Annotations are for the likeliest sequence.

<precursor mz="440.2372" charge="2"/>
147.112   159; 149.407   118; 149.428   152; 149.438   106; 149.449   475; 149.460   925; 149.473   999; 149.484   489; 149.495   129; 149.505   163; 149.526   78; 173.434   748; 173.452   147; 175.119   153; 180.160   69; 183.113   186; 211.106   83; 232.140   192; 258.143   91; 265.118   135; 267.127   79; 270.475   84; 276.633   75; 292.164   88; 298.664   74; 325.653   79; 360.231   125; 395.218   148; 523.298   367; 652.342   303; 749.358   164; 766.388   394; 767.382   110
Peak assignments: y1 (175.119); y2 (232.140); y3 (360.231); y4 (523.298); y5 (652.342); y6 (766.388); y6-17 (749.358); b2-17 (211.106)
Peptide: INEYKGR [99%]
Molecular formula: C38H62N12O12 | Error: -1.3 ppm | Bond coverage: 6 of 6 | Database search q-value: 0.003 | Source protein: Fic family protein (CD630_15420, Q18C64) | Protein's organism: Clostridioides difficile | Order not fixed by the main ion series: none

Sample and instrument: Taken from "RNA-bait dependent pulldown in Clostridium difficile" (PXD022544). The origin of the sample is Clostridioides difficile 630. Sample conditions: strain: 630; material: cell lysate; extract: RNA-bait pull-down eluate (streptavidin beads). The sample was digested using trypsin. Instrument: Orbitrap Fusion (fragmentation by HCD).